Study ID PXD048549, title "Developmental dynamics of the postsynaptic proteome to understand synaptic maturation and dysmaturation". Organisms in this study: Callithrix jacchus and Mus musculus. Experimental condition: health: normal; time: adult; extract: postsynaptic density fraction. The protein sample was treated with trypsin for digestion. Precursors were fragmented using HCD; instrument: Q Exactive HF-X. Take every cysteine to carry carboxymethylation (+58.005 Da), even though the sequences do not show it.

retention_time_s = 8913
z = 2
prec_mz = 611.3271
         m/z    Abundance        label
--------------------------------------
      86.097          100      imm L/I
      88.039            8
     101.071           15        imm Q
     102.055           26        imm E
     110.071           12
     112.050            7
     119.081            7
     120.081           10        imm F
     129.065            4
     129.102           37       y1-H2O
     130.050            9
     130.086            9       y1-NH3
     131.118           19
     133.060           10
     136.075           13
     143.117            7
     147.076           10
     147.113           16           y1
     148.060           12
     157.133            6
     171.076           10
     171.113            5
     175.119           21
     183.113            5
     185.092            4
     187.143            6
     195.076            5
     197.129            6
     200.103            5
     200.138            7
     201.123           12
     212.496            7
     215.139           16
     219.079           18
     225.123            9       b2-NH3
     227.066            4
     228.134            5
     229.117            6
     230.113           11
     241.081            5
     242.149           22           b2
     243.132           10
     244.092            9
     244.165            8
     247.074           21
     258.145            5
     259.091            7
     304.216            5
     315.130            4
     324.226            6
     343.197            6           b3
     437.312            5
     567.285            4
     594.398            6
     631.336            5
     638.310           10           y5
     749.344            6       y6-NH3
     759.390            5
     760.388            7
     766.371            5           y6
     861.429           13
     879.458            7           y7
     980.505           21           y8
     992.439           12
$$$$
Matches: {"LQTLQSEQFK": 0.99}
Modified residues: none
Calculated mass: 1220.6401 Da
Precursor mass error: -0.4 ppm
Precursor neutral mass: 1220.640 Da